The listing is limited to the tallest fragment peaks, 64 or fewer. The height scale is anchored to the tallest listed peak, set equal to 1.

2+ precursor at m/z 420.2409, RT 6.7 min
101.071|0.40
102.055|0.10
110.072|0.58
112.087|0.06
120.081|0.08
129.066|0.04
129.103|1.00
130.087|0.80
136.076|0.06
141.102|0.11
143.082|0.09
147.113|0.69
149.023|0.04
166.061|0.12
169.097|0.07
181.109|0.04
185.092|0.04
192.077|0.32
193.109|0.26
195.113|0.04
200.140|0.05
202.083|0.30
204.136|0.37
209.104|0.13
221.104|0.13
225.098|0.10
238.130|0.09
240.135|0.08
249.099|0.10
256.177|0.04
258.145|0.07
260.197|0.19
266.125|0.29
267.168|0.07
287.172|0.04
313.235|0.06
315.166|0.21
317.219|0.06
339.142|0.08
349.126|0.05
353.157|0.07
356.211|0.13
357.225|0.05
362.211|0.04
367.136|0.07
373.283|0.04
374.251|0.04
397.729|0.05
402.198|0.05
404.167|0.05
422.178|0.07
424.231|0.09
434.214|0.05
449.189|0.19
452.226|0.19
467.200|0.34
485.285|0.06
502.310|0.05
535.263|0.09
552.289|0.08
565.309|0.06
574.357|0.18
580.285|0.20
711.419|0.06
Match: (cam)-AHSNILK (confidence 90%)
PTMs: carbamidomethylation on the N-terminus | Monoisotopic mass: 838.4661 Da | Precursor mass error: +1.4 ppm | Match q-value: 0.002 | Protein's organism: Mus musculus | Neutral mass: 838.467 Da | Order not shown by the fragments: none
Ions assigned: 101.071: a1, 110.072: H immonium, 129.066: b1, 129.103: y1-H2O, 130.087: y1-NH3, 147.113: y1, 202.083: SN internal, 225.098: b4-H2O 2+, 238.130: a2, 260.197: y2, 266.125: b2, 315.166: SNI internal, 339.142: HSN internal, 353.157: b3, 356.211: y6 2+, 373.283: y3, 449.189: b4-H2O, 452.226: HSNI internal, 467.200: b4, 552.289: a5, 574.357: y5, 580.285: b5, 711.419: y6

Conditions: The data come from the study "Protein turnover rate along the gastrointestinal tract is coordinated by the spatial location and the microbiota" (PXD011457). In terms of species, the sample is from Mus musculus. The sample: fraction: SAX fraction pH 11. Digested with trypsin. Fragmentation was done with HCD.